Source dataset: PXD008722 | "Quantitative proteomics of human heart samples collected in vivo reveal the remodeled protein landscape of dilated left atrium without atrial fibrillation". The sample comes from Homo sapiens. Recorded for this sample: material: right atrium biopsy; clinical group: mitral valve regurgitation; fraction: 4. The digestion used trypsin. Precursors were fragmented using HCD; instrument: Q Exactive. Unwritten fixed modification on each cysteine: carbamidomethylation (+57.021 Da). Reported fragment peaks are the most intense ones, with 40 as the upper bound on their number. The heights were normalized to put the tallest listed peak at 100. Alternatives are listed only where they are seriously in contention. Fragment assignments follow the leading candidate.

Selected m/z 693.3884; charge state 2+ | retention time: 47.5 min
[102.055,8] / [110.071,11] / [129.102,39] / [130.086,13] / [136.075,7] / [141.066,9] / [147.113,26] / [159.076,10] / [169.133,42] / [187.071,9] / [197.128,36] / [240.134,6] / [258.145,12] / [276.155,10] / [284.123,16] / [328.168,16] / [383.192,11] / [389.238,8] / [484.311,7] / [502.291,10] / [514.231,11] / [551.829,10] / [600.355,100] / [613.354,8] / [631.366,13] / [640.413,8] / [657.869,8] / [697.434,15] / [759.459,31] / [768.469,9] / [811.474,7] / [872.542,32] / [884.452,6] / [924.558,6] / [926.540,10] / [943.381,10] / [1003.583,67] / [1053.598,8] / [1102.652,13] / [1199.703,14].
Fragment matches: {"y1": 147.113, "y2": 276.155, "y3": 389.238, "y5": 631.366, "y6": 759.459, "y7": 872.542, "y8": 1003.583, "y8++": 502.291, "y9": 1102.652, "y9++": 551.829, "y10": 1199.703, "y10++": 600.355, "y11++": 657.869, "b2": 187.071, "b3": 284.123, "b4": 383.192, "b5": 514.231, "b8": 884.452, "y1-H2O": 129.102, "y1-NH3": 130.086, "y2-H2O": 258.145, "y4-H2O": 484.311, "y5-H2O": 613.354, "a2": 159.076, "internal PV-CO": 169.133, "internal PV": 197.128, "internal PVM": 328.168, "immonium E": 102.055}
Candidate peptides:
1. ADPVMIKEILEK (confidence 99%)
PTMs: none; Monoisotopic mass: 1384.7636 Da; Matched intensity: 85%; Protein's organism: Homo sapiens; Measured neutral mass: 1384.762 Da
Likely interfering peptide: ISMSHEEEPLGTAGPLALAR, 3+, precursor 693.69. Ions: y6 640.413, y7 697.434, y8 768.469, y10 926.540, b8 943.381